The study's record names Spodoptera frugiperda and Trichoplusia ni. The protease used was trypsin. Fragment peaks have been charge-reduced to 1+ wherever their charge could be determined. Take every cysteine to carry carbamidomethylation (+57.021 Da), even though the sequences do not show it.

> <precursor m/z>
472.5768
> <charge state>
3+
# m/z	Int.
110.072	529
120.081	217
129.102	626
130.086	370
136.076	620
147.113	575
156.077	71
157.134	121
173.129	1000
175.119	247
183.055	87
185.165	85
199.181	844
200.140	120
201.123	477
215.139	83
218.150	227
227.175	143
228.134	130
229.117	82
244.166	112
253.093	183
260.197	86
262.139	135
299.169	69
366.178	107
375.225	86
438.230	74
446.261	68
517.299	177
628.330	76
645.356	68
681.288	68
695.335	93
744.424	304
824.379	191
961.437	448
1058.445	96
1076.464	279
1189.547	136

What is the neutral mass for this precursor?
Using (m/z − 1.00728) × 3, the mass is 1414.709 Da.

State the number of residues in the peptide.
12 amino acid residues.

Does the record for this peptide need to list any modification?
Negative.

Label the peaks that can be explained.
imm H 110.072
y1-H2O+ 129.102
y1-NH3+ 130.086
imm Y 136.076
y1+ 147.113
a2+ 199.181
y2-H2O+ 200.140
y2-NH3+ 201.123
y2+ 218.150
b2+ 227.175
ID internal 229.117
DH internal 253.093
IDH internal 366.178
y4+ 438.230
y6+ 695.335
y7+ 824.379
y8+ 961.437
y9-H2O+ 1058.445
y9+ 1076.464
y10+ 1189.547

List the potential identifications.
* LIIDHEEQGYAK, confident

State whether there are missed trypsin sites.
Zero.

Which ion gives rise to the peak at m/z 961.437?
Assignment for m/z 961.437: y8+, i.e. the last 8 residues (HEEQGYAK), charge 1+.